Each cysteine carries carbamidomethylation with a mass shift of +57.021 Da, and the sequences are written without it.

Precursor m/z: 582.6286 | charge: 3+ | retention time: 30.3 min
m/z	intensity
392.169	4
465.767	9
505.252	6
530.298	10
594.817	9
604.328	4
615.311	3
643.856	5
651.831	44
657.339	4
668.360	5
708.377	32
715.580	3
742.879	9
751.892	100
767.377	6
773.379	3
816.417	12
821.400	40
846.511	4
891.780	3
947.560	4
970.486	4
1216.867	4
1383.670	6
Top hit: NESINEEGRLVLGCR
P(correct): 0.99
Formula: C70H120N24O26S; Monoisotopic mass: 1744.8526 Da; Error: +6.5 ppm; Intensity explained: 72%; Bonds covered: 10 of 14; Neutral mass: 1744.864 Da
Fragment ions: y3 at 392.169, y4 at 505.252, y5 at 604.328, y8++ at 465.767, y9++ at 530.298, y10++ at 594.817, y11++ at 651.831, y12++ at 708.377, y13++ at 751.892, y14++ at 816.417, y13-H2O++ at 742.879

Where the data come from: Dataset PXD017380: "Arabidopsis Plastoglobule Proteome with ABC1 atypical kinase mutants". Origin (species): Arabidopsis thaliana. Experimental condition: strain: Col-0; time: 2.5 weeks growth; medium: soil, 16 hour photoperiod. Digestion protease: trypsin. Mass spectrometer: Q Exactive.